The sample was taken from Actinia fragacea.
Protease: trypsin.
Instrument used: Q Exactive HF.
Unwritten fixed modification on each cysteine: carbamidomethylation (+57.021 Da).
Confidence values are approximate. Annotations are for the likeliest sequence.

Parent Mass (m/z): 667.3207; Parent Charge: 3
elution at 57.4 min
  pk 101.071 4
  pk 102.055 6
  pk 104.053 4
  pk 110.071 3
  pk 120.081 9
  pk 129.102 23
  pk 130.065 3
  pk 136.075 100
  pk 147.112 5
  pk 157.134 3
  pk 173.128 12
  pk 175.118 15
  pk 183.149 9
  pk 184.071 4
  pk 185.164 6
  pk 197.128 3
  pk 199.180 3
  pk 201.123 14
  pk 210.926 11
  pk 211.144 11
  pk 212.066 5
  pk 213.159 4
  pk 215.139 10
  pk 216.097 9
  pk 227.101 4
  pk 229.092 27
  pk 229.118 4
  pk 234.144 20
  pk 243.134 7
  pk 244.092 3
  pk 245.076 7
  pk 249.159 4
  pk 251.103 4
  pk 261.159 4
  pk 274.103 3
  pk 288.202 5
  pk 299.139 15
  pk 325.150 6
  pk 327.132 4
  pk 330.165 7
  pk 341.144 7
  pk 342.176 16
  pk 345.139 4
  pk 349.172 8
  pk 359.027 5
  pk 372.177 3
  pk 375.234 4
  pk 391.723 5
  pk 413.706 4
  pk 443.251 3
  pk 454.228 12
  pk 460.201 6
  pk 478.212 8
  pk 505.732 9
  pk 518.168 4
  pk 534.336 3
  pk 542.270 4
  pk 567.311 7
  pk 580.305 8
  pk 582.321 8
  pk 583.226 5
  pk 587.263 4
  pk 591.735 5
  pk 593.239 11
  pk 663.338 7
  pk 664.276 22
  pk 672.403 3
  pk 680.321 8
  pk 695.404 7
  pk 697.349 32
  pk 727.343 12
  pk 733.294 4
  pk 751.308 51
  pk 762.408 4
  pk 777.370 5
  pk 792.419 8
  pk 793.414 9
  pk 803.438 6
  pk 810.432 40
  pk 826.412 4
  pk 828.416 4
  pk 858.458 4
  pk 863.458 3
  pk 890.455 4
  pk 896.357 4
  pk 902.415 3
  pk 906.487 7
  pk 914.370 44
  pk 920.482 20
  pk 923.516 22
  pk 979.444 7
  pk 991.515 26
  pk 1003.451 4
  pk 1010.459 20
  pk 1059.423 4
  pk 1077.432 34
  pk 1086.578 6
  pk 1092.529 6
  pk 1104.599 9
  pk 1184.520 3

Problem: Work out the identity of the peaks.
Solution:
136.075: Imm-Y
751.308: y7
914.370: y8
810.432: b7
1077.432: y9
697.349: b6
129.102: y1-H2O
664.276: y6
923.516: b8
234.144: y2
299.139: internal YY-CO
201.123: a2
454.228: internal PENL
593.239: y5
216.097: internal EN-CO
793.414: b7-NH3
349.172: y3
792.419: b7-H2O
680.321: b6-NH3
478.212: y4
341.144: internal PEN
567.311: internal PENLL
906.487: b8-NH3
245.076: internal DE
1086.578: b9
460.201: y4-H2O
102.055: Imm-E
147.112: y1
229.118: b2
327.132: internal YY
251.103: internal YS
733.294: y7-H2O
896.357: y8-H2O
227.101: internal PE
1059.423: y9-H2O
274.103: internal SAD
244.092: internal EN

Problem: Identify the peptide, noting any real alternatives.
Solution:
1. DLKPENLLYYSADEDSK 99%

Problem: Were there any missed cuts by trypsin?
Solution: Count: 0.

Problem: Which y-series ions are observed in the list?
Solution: y1, y2, y3, y4, y5, y6, y7, y8 and y9.

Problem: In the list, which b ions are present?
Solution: b2, b6, b7, b8 and b9.